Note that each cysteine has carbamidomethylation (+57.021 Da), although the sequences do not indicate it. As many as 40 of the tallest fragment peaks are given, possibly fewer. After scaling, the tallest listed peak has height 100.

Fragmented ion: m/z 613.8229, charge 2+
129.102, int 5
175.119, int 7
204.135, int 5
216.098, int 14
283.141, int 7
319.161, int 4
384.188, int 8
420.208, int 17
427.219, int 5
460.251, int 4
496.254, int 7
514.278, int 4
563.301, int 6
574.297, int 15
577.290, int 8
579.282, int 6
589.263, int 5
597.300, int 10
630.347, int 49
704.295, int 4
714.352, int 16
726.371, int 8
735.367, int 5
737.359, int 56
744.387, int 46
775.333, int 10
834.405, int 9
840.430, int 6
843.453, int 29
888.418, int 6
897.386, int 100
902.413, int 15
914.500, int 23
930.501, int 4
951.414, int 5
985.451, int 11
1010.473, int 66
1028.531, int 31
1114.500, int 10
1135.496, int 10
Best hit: TPNAVNPITDGK 99%
Monoisotopic mass: 1225.6303 Da
Error: +0.8 ppm
Share of listed intensity explained: 41%
Bond coverage: 9 of 11
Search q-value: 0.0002
Protein match: Superoxide dismutase (A6XGW3)
Neutral mass: 1225.631 Da
Residues whose order the peaks leave open: P7-I8, G11-K12
Interpreted peaks:
204.135,y2
319.161,y3
420.208,y4
630.347,y6
744.387,y7
843.453,y8
914.500,y9
1028.531,y10
563.301,y11^2+
384.188,b4
597.300,b6
129.102,y1-H2O
726.371,y7-H2O
579.282,b6-H2O
283.141,int(PNA)
427.219,int(PITD)
496.254,int(PNAVN)
Another precursor seems to contribute: TNLCYNAVDR, charge 2, m/z 613.29; its peaks: y1 175.119, b2 216.098, y4 460.251, y5 574.297, y6 737.359, y7 897.386, y8 1010.473

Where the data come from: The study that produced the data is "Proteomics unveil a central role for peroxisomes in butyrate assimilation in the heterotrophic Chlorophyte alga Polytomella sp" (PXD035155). The origin of the sample is Polytomella sp. SAG 198.80. Sample details: strain: SAG 198.80; material: cells; medium: HBP medium with butyrate (1 gC/L); time: exponential growth phase. The digesting enzyme was trypsin. Acquisition instrument: Q Exactive HF.